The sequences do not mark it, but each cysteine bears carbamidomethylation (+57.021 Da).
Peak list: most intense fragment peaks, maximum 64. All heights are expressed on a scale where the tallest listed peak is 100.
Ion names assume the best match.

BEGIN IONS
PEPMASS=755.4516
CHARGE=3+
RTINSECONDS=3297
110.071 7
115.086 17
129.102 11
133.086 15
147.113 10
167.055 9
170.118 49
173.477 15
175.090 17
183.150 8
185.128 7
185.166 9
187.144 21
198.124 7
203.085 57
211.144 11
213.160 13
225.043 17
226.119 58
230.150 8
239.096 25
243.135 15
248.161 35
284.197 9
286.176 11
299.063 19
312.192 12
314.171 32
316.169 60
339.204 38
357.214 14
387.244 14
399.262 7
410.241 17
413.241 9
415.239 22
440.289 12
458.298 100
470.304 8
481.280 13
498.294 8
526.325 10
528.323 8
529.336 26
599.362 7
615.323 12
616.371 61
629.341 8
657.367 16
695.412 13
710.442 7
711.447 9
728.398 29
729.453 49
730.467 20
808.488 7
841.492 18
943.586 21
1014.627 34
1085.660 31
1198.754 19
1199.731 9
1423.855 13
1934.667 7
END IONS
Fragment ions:
  147.113 y1 +K
  248.161 y2 +T
  458.298 y4 +PL
  529.336 y5 +A
  616.371 y6 +S
  729.453 y7 +I
  943.586 y8 +K(hib)
  1014.627 y9 +A
  1085.660 y10 +A
  1198.754 y11 +I
  1423.855 y13 +PQ
  203.085 b2 +MA
  316.169 b3 +L
  415.239 b4 +V
  528.323 b5 +L
  657.367 b6 +E
  728.398 b7 +A
  841.492 b8 +L
  129.102 y1-H2O
  230.150 y2-H2O
  440.289 y4-H2O
  711.447 y7-H2O
  175.090 a2
  387.244 a4
  183.150 int. LP-CO
  185.128 int. AL
  185.166 int. LV-CO
  198.124 int. PQ-CO
  211.144 int. LP
  213.160 int. LV
  226.119 int. PQ
  243.135 int. LE
  284.197 int. ALV
  286.176 int. AK(hib)
  312.192 int. PLT
  314.171 int. LEA
  339.204 int. LPQ
  357.214 int. AAK(hib)
  399.262 int. AK(hib)I
  410.241 int. ALPQ
  413.241 int. VLEA
  481.280 int. PQIAA
  695.412 int. PQIAAK(hib)
Best candidate: MALVLEALPQIAAK(hib)ISAPLTK
Match probability: 90%
Chemical formula: C104H182N24O29S
Calculated monoisotopic mass: 2263.3225 Da
Residues the ladder does not order: M1-A2, P9-Q10, P18-L19

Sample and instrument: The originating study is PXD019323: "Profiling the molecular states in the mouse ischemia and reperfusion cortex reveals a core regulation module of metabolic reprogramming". Sample: Mus musculus. Digested with trypsin. The instrument in this experiment was Q Exactive Plus; ions were fragmented by HCD.